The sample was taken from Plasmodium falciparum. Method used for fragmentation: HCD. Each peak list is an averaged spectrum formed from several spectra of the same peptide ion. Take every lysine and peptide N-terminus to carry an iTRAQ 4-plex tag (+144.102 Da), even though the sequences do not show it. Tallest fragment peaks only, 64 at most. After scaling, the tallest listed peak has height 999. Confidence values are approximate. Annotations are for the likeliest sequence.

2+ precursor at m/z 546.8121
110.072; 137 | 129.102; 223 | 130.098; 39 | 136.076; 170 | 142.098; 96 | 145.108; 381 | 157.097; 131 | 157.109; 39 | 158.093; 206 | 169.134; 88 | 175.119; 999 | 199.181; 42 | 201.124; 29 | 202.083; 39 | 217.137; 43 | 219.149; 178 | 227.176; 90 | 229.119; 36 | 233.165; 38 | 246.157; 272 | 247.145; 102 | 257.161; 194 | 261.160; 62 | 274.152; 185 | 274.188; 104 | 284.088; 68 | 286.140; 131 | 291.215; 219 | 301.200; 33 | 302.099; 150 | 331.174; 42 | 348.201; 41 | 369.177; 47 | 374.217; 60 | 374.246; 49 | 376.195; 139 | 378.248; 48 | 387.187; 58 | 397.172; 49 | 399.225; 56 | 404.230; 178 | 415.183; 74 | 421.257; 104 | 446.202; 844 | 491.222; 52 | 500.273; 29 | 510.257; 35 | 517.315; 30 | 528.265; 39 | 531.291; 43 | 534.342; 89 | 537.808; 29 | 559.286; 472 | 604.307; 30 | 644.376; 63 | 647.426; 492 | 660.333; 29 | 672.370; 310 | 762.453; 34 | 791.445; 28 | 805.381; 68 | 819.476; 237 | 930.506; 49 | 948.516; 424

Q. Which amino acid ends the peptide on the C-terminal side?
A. Arginine (R).

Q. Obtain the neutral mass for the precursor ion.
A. Using (m/z − 1.00728) × 2, the mass is 1091.610 Da.

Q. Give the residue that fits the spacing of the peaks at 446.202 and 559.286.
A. The spacing comes out at 113.084. That corresponds to leucine or isoleucine (L/I), residue mass 113.084.

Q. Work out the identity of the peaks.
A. 175.119 [y1 +R] | 274.188 [y2 +V] | 421.257 [y3 +F] | 534.342 [y4 +L] | 647.426 [y5 +L] | 762.453 [y6 +D] | 819.476 [y7 +G] | 274.152 [b1 +E] | 331.174 [b2 +G] | 446.202 [b3 +D] | 559.286 [b4 +L] | 672.370 [b5 +L] | 157.109 [y1-18] | 158.093 [y1-17] | 257.161 [y2-17] | 404.230 [y3-17] | 517.315 [y4-17] | 246.157 [a1] | 531.291 [a4] | 644.376 [a5] | 537.808 [parent-18(2+)] | 199.181 [internal LL-28] | 201.124 [internal DL-28] | 219.149 [internal FV-28] | 227.176 [internal LL] | 229.119 [internal DL] | 233.165 [internal LF-28] | 247.145 [internal FV] | 261.160 [internal LF] | 286.140 [internal GDL] | 374.246 [internal LLF] | 399.225 [internal GDLL] | 145.108 [intact tag]

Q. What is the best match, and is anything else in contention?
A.
- EGDLLFVR, probability 99%